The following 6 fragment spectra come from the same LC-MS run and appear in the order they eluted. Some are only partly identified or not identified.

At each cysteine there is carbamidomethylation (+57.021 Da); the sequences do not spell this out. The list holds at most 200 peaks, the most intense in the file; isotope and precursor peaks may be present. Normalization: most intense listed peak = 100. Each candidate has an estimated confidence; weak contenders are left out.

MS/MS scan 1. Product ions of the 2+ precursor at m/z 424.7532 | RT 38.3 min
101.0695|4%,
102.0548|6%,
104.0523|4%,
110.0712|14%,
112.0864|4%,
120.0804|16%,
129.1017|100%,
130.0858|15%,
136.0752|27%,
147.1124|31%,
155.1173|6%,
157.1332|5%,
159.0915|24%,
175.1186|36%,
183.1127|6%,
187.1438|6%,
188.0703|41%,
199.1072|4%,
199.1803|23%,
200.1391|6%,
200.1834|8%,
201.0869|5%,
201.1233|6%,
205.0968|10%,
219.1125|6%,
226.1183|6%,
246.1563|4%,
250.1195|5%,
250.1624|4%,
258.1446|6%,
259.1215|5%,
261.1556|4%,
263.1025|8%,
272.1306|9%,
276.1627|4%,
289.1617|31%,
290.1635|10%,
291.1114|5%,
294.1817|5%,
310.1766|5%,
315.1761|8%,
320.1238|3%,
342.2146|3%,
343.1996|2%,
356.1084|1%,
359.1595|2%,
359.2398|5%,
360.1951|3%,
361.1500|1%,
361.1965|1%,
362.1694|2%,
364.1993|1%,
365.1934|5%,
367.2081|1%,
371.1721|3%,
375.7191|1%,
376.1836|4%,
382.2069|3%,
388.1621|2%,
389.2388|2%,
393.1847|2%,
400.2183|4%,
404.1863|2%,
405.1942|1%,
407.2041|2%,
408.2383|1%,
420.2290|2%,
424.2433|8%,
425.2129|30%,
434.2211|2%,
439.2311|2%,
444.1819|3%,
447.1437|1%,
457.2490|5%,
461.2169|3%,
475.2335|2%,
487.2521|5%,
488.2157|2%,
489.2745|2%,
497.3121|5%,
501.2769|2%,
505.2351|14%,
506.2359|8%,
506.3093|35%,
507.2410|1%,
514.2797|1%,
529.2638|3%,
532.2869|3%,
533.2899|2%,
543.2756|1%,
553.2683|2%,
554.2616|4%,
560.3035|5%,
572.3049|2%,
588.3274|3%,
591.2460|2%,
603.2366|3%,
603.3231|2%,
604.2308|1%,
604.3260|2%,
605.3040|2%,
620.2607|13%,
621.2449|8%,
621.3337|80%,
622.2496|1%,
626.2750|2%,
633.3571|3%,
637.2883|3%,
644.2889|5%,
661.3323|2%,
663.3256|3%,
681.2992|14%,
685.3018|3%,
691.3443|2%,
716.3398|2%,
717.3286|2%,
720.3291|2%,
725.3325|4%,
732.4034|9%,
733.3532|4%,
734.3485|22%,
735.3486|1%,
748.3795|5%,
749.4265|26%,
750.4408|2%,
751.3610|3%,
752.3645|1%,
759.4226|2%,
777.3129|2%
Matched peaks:
  112.0864 imm. R-NH3
  120.0804 imm. F
  175.1186 y_1
  246.1563 y_2
  342.2146 y_3-NH3
  343.1996 b_3
  359.2398 y_3
  376.1836 internal DFL
  489.2745 y_4-NH3
  506.3093 y_4
  603.3231 y_5-H2O
  604.3260 y_5-H2O iso1
  621.3337 y_5
  732.4034 y_6-NH3
  749.4265 y_6
Best hit: VKDFLAR
Confidence: 95%
Theoretical neutral mass: 847.4916 Da

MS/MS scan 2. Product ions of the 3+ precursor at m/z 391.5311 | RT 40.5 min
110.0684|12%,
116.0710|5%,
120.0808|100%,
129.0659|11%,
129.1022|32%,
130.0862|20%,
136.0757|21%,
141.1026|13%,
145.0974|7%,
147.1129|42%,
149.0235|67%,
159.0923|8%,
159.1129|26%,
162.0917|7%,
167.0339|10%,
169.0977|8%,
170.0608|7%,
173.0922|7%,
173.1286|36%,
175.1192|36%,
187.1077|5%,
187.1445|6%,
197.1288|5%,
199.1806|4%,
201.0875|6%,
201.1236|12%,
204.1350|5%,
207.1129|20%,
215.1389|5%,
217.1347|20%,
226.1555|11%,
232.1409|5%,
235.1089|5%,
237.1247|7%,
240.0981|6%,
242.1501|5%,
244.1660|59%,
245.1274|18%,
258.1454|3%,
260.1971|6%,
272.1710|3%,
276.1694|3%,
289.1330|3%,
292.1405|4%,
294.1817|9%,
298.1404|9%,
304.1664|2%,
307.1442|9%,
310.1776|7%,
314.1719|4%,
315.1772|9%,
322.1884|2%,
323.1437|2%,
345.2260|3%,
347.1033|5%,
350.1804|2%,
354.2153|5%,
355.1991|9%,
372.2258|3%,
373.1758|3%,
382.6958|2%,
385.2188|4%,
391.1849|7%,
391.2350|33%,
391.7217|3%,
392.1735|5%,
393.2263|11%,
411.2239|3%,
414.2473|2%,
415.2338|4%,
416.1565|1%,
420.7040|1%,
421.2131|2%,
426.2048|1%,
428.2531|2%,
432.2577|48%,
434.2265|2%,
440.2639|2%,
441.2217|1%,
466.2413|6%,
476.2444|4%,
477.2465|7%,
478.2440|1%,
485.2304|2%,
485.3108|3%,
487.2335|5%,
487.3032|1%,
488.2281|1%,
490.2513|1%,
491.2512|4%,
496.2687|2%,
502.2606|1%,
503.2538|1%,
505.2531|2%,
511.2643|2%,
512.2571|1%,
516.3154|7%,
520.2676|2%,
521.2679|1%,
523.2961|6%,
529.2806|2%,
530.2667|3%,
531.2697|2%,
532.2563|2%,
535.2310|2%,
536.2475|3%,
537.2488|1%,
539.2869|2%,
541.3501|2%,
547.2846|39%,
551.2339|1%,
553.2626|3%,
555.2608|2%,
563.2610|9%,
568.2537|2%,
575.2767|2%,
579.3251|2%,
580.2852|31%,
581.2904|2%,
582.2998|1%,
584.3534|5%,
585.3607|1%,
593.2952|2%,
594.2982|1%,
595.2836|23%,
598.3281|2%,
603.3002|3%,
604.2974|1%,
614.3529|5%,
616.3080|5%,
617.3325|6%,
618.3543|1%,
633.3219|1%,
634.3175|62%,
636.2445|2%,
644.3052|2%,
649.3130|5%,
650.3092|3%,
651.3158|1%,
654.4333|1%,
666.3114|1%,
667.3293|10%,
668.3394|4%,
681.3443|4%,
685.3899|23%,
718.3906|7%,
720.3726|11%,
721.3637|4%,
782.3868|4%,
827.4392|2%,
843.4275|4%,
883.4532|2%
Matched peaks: none made
Best hit: unidentified

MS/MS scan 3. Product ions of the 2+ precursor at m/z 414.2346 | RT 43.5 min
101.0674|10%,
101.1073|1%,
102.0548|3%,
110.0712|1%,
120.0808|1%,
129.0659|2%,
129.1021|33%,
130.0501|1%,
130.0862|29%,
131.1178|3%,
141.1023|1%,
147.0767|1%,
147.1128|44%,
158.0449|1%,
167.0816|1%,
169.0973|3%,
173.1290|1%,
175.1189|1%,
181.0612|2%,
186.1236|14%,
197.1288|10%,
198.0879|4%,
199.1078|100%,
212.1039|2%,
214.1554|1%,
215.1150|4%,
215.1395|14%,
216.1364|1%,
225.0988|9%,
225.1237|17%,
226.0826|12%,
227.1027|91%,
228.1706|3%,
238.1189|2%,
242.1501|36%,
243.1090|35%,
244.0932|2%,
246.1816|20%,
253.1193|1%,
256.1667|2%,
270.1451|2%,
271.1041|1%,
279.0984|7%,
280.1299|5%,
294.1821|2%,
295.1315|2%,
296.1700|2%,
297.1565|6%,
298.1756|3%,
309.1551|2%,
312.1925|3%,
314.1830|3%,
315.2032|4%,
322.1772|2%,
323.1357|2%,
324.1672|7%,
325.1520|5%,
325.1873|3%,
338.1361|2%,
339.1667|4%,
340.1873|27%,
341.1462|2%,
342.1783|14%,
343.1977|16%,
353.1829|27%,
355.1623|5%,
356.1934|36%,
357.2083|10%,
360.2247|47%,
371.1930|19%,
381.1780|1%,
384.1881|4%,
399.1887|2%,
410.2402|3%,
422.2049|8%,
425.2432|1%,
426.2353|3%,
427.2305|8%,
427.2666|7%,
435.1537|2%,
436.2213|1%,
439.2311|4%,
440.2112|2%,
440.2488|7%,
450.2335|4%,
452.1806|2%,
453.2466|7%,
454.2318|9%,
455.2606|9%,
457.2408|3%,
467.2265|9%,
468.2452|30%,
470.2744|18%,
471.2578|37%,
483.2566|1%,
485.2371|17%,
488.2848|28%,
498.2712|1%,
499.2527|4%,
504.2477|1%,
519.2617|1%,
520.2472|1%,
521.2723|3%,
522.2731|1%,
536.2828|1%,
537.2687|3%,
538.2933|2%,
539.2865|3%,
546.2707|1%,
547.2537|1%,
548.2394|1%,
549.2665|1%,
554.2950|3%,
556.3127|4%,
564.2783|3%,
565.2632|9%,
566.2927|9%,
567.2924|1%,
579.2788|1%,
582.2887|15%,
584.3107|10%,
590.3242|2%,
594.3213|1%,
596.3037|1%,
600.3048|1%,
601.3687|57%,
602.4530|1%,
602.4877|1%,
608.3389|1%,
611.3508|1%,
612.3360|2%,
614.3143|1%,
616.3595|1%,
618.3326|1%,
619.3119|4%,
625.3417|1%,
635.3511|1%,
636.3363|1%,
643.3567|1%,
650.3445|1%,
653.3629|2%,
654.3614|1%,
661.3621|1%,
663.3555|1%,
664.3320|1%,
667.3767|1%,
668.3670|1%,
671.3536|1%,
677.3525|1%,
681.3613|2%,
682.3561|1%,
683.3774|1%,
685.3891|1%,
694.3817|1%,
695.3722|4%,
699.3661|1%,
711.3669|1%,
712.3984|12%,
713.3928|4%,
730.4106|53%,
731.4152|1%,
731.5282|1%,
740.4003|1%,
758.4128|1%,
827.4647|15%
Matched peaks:
  102.0548 imm. E
  175.1189 y_1
  199.1078 a_2
  227.1027 b_2
  312.1925 a_3
  322.1772 b_3-H2O
  340.1873 b_3
  470.2744 y_4-H2O
  471.2578 y_4-NH3
  488.2848 y_4
  601.3687 y_5
  712.3984 y_6-H2O
  730.4106 y_6
  731.4152 y_6 iso1
  827.4647 precursor
Best hit: PEIEALR
Confidence: 40%

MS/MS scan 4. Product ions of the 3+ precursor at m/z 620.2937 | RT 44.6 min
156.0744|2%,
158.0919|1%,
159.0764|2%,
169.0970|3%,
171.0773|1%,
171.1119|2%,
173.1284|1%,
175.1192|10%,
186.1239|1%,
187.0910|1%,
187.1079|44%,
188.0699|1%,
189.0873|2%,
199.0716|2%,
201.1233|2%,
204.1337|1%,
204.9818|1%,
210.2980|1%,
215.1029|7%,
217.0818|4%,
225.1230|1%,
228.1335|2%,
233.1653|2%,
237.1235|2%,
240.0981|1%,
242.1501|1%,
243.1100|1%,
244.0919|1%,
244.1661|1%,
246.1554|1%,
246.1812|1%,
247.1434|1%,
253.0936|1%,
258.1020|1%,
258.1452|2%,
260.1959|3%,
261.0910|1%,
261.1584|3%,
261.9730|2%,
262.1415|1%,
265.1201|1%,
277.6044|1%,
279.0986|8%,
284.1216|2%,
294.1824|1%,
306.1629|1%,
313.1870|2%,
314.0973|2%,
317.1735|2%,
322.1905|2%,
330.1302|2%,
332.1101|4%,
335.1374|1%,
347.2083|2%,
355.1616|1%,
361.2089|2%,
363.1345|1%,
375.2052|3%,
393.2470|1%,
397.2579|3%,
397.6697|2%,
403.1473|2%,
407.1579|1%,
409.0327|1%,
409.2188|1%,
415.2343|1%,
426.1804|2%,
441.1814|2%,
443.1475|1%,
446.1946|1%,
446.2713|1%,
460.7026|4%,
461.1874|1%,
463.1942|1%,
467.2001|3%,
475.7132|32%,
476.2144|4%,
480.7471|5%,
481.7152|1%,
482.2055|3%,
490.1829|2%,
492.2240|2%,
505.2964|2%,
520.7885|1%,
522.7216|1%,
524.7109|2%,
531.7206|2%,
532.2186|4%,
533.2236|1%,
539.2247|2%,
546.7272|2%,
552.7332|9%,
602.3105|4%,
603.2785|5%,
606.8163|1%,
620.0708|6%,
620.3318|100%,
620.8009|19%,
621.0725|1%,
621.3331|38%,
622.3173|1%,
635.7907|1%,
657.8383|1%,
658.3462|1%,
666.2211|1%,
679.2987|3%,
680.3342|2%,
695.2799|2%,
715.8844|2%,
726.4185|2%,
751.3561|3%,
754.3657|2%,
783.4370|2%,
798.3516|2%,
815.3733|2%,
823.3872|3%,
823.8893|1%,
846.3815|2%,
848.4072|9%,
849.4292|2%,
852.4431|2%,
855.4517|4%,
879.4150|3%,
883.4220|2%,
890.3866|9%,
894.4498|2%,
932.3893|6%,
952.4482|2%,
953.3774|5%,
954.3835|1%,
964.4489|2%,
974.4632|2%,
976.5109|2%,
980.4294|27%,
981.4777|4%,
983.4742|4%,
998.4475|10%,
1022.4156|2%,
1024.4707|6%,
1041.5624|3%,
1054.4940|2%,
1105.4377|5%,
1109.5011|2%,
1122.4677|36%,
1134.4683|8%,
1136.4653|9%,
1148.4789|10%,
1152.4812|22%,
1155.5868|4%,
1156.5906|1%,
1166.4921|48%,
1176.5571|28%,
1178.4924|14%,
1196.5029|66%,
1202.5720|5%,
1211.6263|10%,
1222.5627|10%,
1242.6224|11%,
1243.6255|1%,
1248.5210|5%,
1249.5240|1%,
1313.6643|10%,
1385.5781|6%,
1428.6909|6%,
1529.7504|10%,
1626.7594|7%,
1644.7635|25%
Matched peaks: none made
Best hit: unassigned

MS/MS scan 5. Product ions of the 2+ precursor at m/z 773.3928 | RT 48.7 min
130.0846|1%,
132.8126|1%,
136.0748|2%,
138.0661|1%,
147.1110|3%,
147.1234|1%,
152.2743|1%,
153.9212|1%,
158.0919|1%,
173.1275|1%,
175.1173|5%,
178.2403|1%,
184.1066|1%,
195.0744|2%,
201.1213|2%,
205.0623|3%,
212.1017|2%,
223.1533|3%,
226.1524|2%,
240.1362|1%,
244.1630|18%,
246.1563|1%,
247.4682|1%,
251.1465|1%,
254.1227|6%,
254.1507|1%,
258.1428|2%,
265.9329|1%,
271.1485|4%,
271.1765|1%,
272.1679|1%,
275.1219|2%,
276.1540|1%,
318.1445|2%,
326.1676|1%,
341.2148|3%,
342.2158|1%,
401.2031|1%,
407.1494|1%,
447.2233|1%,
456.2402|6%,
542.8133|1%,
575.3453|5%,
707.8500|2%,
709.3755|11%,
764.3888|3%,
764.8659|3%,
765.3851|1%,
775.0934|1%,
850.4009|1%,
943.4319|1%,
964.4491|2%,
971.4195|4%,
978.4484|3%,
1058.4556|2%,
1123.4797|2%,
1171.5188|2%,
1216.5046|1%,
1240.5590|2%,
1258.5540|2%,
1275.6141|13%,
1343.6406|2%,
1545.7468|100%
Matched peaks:
  158.0919 y_1-NH3
  175.1173 y_1
  254.1227 b_2-NH3
  271.1485 b_2
  271.1765 y_2-NH3
  575.3453 y_5
  707.8500 y_12-NH3²⁺
  764.3888 precursor-H2O²⁺
  764.8659 precursor-NH3²⁺
  850.4009 y_7
  943.4319 a_8
  971.4195 b_8
  978.4484 y_8
  1058.4556 b_9
  1240.5590 b_11-H2O
  1258.5540 b_11
  1275.6141 y_11
Best hit: NRPTVQCDSLSIR
Confidence: 95%
Theoretical neutral mass: 1544.7729 Da

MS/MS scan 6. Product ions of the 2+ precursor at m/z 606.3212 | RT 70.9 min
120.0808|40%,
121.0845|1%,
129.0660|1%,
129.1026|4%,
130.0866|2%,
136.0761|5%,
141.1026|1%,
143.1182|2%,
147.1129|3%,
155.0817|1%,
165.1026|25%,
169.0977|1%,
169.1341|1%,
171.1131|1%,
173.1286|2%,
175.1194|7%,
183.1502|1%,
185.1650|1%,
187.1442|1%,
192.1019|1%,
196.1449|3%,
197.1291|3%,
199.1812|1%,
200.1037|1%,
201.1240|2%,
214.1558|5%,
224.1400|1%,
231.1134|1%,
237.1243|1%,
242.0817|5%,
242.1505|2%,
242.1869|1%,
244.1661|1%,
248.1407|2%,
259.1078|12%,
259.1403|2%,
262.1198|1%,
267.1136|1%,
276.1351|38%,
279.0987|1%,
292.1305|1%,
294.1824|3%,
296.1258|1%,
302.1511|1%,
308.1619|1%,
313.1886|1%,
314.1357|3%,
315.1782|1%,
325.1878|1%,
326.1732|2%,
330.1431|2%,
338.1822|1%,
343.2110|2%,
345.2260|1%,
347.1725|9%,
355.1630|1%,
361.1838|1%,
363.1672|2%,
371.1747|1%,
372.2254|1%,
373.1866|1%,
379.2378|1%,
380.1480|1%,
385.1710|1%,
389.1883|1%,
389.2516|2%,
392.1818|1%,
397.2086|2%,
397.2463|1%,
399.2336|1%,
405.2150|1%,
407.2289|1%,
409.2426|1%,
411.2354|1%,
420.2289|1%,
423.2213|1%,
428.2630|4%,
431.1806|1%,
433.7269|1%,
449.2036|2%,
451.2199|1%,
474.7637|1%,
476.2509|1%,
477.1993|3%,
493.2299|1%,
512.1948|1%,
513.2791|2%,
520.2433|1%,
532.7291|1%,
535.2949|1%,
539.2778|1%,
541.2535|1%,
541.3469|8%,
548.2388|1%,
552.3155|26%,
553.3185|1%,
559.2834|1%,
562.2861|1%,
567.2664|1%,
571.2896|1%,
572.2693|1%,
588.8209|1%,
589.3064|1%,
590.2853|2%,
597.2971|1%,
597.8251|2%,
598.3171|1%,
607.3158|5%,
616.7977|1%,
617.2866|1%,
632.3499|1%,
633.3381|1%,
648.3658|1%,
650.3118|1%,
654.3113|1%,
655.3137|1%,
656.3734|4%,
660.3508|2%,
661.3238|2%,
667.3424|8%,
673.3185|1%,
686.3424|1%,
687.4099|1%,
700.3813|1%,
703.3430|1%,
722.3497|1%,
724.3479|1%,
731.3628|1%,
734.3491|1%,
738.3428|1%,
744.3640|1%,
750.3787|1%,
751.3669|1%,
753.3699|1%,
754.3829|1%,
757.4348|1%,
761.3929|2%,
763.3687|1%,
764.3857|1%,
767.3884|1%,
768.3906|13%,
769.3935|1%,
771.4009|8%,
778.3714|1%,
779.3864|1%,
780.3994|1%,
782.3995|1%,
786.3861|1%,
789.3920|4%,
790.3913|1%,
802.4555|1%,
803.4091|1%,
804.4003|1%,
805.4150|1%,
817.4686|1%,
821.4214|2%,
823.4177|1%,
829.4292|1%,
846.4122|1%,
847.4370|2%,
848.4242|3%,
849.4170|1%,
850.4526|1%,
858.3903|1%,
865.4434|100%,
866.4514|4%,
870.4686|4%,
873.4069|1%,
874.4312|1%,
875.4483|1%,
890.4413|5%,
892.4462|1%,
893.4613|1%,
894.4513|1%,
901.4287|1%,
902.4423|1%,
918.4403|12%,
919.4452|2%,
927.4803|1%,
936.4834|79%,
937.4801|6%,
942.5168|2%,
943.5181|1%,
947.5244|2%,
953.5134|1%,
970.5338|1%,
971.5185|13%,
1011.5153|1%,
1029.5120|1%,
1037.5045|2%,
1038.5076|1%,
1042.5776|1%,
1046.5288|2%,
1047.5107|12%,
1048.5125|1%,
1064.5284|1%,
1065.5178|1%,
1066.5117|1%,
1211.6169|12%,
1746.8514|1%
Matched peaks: none made
Best hit: no reliable match
Part of the spectrum fits: FQAPTDYLTR, 2+, precursor 606.31. Ions: y_1 175.1194, b_2 276.1351, b_3 347.1725, y_3 389.2516, y_4 552.3155, y_5 667.3424, y_6 768.3906, y_7 865.4434, y_8 936.4834

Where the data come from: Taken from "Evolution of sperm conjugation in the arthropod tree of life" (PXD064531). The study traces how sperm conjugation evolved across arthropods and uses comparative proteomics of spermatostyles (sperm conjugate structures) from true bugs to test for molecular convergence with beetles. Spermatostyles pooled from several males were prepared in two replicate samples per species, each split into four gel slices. Sample conditions: organism: Cuerna striata; material: spermatostyles (pooled from several males); extract: SDS-PAGE gel slice, in-gel tryptic digest; fraction: gel slice 4. Proteins were subjected to digestion with trypsin. The instrument was Orbitrap Fusion Lumos.